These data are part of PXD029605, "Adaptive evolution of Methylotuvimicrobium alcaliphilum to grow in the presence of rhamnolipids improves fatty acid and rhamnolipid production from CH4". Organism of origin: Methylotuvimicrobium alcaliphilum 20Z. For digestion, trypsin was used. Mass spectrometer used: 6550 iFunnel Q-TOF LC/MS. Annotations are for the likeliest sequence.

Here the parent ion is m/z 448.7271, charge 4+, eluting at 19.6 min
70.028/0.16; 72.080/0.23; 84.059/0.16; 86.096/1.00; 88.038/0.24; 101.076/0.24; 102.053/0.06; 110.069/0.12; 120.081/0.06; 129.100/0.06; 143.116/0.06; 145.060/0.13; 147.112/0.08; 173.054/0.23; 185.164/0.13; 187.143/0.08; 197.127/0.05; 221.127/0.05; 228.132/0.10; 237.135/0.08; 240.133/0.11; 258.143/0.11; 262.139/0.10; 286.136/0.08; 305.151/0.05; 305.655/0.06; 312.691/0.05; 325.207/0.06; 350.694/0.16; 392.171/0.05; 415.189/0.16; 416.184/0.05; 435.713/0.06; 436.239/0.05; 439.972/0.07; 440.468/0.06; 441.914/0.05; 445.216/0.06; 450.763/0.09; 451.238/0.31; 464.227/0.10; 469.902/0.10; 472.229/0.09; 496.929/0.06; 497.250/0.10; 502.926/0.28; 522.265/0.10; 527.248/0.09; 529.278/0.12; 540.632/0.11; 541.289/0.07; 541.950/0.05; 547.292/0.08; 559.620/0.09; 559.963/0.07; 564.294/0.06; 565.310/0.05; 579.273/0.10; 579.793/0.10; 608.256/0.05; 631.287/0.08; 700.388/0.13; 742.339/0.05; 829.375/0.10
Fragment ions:
| m/z | ion |
|---|---|
| 147.112 | y1 +K |
| 262.139 | y2 +D |
| 742.339 | y6 |
| 829.375 | y7 +S |
| 415.189 | y7(2+) |
| 579.273 | y10(2+) +SQI |
| 469.902 | y12(3+) +HI |
| 502.926 | y13(3+) +V |
| 559.620 | y15(3+) +GL |
| 173.054 | b2 +DG |
| 286.136 | b3 +L |
| 522.265 | b5 +VH |
| 305.151 | y5-H2O(2+) |
| 527.248 | y9-NH3(2+) |
| 88.038 | a1 |
| 145.060 | a2 |
| 258.143 | a3 |
| 237.135 | internal VH |
| 72.080 | V immonium |
| 86.096 | L/I immonium |
| 110.069 | H immonium |
Peptide: DGLVHISQISDEHVDK (near certain, 99%)
Monoisotopic mass: 1790.8799 Da
Precursor error: -0.3 ppm
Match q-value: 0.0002
Protein: Polyribonucleotide nucleotidyltransferase (pnp, G4T3D9)
Protein positions: 644-659
Organism: Methylotuvimicrobium alcaliphilum
Observed mass: 1790.879 Da
Residues the ladder does not order: S7-I9, D11-V14